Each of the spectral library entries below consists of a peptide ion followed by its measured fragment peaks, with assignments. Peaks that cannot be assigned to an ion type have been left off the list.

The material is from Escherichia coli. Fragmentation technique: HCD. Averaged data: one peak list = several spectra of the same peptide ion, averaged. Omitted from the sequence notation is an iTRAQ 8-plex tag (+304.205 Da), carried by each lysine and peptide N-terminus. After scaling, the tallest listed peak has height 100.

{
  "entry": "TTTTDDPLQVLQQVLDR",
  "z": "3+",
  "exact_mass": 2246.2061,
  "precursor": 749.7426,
  "mzs": [939.462, 175.120, 871.507, 101.072, 970.575, 758.424, 305.210, 1098.639, 339.207, 630.365, 824.438, 1149.602, 921.450, 290.149, 502.308, 406.257, 608.355, 631.359, 741.400, 403.234, 158.094, 1081.595],
  "intensities": [100, 66, 44, 38, 32, 31, 27, 23, 22, 21, 20, 17, 16, 15, 15, 14, 13, 12, 12, 11, 10, 10],
  "annotation": ["b6", "y1", "y7", "Imm-Q", "y8", "y6", "cleaved tag", "y9", "internal PLQ", "y5", "b5", "b8", "b6-H2O", "y2", "y4", "b1", "b3", "y5+i", "y6-NH3", "y3", "y1-NH3", "y9-NH3"]
}
How sure: very strong